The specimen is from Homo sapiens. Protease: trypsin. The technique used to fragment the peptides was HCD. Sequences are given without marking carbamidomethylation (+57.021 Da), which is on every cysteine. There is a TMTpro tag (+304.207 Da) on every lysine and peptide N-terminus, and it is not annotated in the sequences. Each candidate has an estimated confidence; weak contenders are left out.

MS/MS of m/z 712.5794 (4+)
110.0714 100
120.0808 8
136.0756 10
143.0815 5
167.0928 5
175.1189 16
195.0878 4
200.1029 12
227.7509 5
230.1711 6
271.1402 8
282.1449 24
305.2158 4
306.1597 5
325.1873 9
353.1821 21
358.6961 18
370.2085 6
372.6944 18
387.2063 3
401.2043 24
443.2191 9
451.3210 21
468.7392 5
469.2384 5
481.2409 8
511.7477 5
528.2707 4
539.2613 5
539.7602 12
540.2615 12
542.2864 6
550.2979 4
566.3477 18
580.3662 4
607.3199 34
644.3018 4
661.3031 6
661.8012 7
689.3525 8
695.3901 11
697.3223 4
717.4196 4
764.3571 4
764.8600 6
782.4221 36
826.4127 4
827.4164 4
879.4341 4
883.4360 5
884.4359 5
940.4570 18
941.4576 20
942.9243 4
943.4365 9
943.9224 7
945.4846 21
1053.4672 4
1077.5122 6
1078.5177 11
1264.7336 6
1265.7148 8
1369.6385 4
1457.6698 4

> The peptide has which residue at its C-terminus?
R, arginine.

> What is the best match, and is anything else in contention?
* GMGGHGYGGAGDASSGFHGGHFVHMR 99%

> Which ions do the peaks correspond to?
m/z 175.1189: y1 +R
m/z 306.1597: y2 +M
m/z 443.2191: y3 +H
m/z 542.2864: y4 +V
m/z 689.3525: y5 +F
m/z 826.4127: y6 +H
m/z 883.4360: y7 +G
m/z 940.4570: y8 +G
m/z 1077.5122: y9 +H
m/z 539.2613: y9^2
m/z 550.2979: b3 +GMG
m/z 607.3199: b4 +G
m/z 372.6944: b5^2 +H
m/z 401.2043: b6^2 +G
m/z 539.7602: b9^2 +YGG
m/z 661.3031: b12^2 +AGD
m/z 167.0928: int(GH-CO)
m/z 195.0878: int(GH)
m/z 110.0714: H immonium
m/z 120.0808: F immonium
m/z 136.0756: Y immonium
m/z 305.2158: cleaved tag
m/z 540.2615: b9^2 isotope
m/z 661.8012: b12^2 isotope
m/z 827.4164: y6 isotope
m/z 941.4576: y8 isotope

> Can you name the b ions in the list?
b3, b4, b5, b6, b9 and b12.

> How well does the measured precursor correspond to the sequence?
The mass error is +1.6 ppm, as the calculated m/z is 712.5782.